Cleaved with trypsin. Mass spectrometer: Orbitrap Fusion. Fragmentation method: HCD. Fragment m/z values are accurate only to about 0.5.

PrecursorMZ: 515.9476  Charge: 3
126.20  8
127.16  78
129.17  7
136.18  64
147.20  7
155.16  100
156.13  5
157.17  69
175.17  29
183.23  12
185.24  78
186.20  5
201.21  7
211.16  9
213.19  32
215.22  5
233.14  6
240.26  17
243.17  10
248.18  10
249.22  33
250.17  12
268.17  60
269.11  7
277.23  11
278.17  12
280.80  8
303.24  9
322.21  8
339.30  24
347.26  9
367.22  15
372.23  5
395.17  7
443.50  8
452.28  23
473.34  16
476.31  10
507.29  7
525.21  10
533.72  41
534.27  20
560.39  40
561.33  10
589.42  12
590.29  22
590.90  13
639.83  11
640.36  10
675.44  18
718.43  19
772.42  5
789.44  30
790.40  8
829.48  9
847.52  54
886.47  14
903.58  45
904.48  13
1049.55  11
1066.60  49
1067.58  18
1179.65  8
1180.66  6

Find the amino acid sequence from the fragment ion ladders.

With m/z 515.9476 and charge 3+, the precursor has a neutral mass of 1544.821 Da.

y fragments, read from the C-terminus, starting with one water and one proton (19.018):
y1 175.17: +156.15 = R
y2 303.24: +128.07 = K/Q
y4 473.34: +170.10 = a gap that could be A + V, or G + L/I
y5 560.39: +87.05 = S
y6 675.44: +115.05 = D
y7 789.44: +114.00 = N
y8 903.58: +114.14 = N
y9 1066.60: +163.02 = Y
y10 1179.65: +113.05 = L/I
Taking the last y ion from MH+ leaves 366.18 = a stretch of undetermined residues

We read the b series from the N-terminus, starting from a proton (1.007):
b2 155.16: +154.15 = a gap that could be G + P
b3 268.17: +113.01 = L/I
b4 367.22: +99.05 = V

Partial sequence: [154.15 Da]LVLYNNDS[170.10 Da](K/Q)R. Mass does not tell L from I, so L stands for either.

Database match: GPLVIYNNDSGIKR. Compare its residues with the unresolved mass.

154.15 Da is GP, whose residues add up to 154.074.
170.10 Da is GI, whose residues add up to 170.106.
Total: 1544.831 Da calculated, 1544.821 Da from the precursor.

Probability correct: 99%
Fragment annotation: {"127.16": "a2", "136.18": "imm. Y", "155.16": "b2", "157.17": "y1-H2O", "175.17": "y1", "240.26": "a3", "268.17": "b3", "280.80": "y5²⁺", "303.24": "y2", "322.21": "b6²⁺", "339.30": "a4", "367.22": "b4", "395.17": "y7²⁺", "443.50": "y8-H2O²⁺", "452.28": "y8²⁺", "473.34": "y4", "533.72": "y9²⁺", "560.39": "y5", "561.33": "y5 M+1", "590.29": "y10²⁺", "639.83": "y11²⁺", "675.44": "y6", "772.42": "y7-NH3", "789.44": "y7", "790.40": "y7 M+1", "886.47": "y8-NH3", "903.58": "y8", "904.48": "y8 M+1", "1049.55": "y9-NH3", "1066.60": "y9", "1067.58": "y9 M+1", "1179.65": "y10", "1180.66": "y10 M+1"}